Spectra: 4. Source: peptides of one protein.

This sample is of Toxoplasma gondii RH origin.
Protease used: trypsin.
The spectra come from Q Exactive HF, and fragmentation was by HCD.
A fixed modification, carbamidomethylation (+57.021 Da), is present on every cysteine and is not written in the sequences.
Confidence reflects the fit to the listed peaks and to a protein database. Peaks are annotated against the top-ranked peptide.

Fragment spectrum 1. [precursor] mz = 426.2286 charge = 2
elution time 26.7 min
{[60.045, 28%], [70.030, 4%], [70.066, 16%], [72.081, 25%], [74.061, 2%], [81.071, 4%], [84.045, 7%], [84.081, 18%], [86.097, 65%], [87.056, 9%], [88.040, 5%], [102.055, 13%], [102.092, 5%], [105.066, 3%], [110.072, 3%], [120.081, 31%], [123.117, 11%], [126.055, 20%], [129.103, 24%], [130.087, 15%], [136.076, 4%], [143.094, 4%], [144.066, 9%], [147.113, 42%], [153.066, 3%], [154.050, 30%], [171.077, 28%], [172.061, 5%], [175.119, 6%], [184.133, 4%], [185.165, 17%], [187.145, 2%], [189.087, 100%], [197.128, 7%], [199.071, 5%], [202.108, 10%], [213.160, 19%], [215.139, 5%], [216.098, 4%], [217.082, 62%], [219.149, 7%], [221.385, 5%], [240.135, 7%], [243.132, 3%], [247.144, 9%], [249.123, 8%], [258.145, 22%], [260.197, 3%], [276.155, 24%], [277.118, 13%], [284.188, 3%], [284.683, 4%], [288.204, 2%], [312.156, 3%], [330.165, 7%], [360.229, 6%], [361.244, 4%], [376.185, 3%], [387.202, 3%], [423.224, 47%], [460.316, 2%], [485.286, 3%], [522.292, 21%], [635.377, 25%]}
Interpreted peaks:
* 189.087 = a2
* 86.097 = imm L/I
* 217.082 = b2
* 423.224 = y3
* 147.113 = y1
* 120.081 = imm F
* 60.045 = a1
* 72.081 = imm V
* 635.377 = y5
* 276.155 = y2
* 129.103 = y1-18
* 258.145 = y2-18
* 522.292 = y4
* 213.160 = int. LV
* 84.081 = imm K-17
* 185.165 = int. LV-28
* 130.087 = y1-17
* 102.055 = imm E
* 277.118 = int. FE
* 247.144 = int. VF
* 249.123 = int. FE-28
* 330.165 = b3
* 219.149 = int. VF-28
* 84.045 = imm E-18
* 360.229 = int. LVF
* 215.139 = int. EL-28
* 199.071 = b2-18
* 312.156 = b3-18
* 376.185 = int. VFE
* 243.132 = int. EL
ID: SELVFEK, 99%

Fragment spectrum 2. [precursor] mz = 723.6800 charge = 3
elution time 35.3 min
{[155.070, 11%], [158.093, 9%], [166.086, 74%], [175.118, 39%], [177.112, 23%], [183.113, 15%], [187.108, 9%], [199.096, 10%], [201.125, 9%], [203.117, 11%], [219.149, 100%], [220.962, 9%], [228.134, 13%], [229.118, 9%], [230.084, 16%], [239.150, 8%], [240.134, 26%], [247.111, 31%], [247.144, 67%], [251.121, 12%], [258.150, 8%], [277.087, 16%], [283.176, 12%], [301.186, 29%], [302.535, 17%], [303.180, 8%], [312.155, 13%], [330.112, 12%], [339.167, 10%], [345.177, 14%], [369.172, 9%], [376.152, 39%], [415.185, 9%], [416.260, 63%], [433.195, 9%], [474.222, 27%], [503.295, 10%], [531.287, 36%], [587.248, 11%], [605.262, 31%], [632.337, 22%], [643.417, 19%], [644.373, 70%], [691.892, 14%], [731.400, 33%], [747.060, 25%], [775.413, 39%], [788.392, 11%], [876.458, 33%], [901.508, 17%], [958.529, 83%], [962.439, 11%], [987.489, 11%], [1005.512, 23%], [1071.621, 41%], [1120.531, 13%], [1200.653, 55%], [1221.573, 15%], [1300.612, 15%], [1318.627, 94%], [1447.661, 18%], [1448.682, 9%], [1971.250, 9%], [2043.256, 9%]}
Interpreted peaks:
* 219.149 = a2
* 1318.627 = y11
* 644.373 = y5
* 247.144 = b2
* 416.260 = y3
* 175.118 = y1
* 775.413 = y6
* 531.287 = y4
* 876.458 = y7
* 474.222 = int. SEKE
* 1005.512 = y8
* 1447.661 = y12
* 1300.612 = y11-18
* 1221.573 = y10
* 345.177 = int. SEK
* 1120.531 = y9
* 987.489 = y8-18
* 788.392 = y13(2+)
* 201.125 = int. LD-28
* 158.093 = y1-17
* 229.118 = int. LD
* 303.180 = y2
ID: VFMSEKEPTDETMLDLQR, 99%

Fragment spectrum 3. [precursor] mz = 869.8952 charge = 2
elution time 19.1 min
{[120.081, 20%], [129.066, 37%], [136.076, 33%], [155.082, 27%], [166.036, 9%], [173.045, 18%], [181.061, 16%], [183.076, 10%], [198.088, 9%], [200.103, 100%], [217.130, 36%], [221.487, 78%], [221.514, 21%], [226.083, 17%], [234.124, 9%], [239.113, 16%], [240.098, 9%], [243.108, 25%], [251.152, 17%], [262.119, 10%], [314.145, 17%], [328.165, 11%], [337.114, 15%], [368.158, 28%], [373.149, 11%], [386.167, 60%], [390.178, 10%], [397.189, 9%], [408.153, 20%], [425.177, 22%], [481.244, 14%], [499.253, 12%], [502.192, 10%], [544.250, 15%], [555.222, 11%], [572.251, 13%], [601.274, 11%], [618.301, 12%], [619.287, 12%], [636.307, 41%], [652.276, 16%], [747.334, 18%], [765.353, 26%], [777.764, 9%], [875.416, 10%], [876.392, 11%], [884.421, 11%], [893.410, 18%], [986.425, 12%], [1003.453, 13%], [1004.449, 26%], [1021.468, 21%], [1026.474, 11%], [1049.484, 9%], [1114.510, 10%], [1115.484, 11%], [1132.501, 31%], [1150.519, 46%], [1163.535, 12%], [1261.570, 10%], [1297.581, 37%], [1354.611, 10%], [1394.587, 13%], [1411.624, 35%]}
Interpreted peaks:
* 200.103 = b3
* 386.167 = y3
* 1150.519 = y9
* 636.307 = y5
* 1297.581 = y10
* 129.066 = b2
* 1411.624 = y11
* 1132.501 = y9-18
* 368.158 = y3-18
* 1004.449 = y8-17
* 765.353 = y6
* 243.108 = int. QN
* 425.177 = b5-17
* 1021.468 = y8
* 120.081 = imm F
* 747.334 = y6-18
* 893.410 = y7
* 251.152 = int. HL
* 314.145 = int. AQN
* 239.113 = int. HT
* 481.244 = y4-18
* 572.251 = b6-17
* 1003.453 = y8-18
* 1394.587 = y11-17
* 499.253 = y4
* 618.301 = y5-18
* 328.165 = b4
* 876.392 = y7-17
* 390.178 = int. QNF
* 262.119 = int. NF
* 234.124 = int. NF-28
ID: GAAQNFEQQEHLHTE, 99%

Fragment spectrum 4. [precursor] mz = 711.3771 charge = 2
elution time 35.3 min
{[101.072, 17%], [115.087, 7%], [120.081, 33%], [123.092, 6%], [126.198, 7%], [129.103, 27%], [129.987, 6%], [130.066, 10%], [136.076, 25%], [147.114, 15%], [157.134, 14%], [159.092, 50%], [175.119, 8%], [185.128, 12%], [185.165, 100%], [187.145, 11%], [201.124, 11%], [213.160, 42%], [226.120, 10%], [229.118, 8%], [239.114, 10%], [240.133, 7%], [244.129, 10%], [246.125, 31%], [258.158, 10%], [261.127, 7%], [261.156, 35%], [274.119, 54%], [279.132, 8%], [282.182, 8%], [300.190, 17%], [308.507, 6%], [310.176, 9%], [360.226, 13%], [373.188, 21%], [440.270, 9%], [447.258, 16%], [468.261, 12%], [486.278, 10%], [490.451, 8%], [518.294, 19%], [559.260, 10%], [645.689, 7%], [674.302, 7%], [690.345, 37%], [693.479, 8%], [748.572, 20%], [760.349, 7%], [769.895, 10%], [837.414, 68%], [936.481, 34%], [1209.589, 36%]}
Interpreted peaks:
* 185.165 = a2
* 837.414 = y8
* 274.119 = int. SW
* 159.092 = imm W
* 213.160 = b2
* 690.345 = y7
* 1209.589 = y11
* 261.156 = y2
* 936.481 = y9
* 120.081 = imm F
* 246.125 = int. SW-28
* 129.103 = y1-18
* 373.188 = int. SWV
* 518.294 = y5
* 300.190 = b3
* 447.258 = y4
* 147.114 = y1
* 360.226 = y3
* 468.261 = b4-18
* 201.124 = int. IS
* 486.278 = b4
* 244.129 = y2-17
* 282.182 = b3-18
ID: VISWVFGDASVNK, 99%

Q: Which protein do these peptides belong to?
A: Serine/threonine-protein kinase ROP18 (ROP18, Q2PAY2).

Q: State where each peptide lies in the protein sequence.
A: SELVFEK (187-193), VFMSEKEPTDETMLDLQR (282-299), VISWVFGDASVNK (366-378), GAAQNFEQQEHLHTE (540-554).

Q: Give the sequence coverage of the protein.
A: 10% (53 of 554 residues).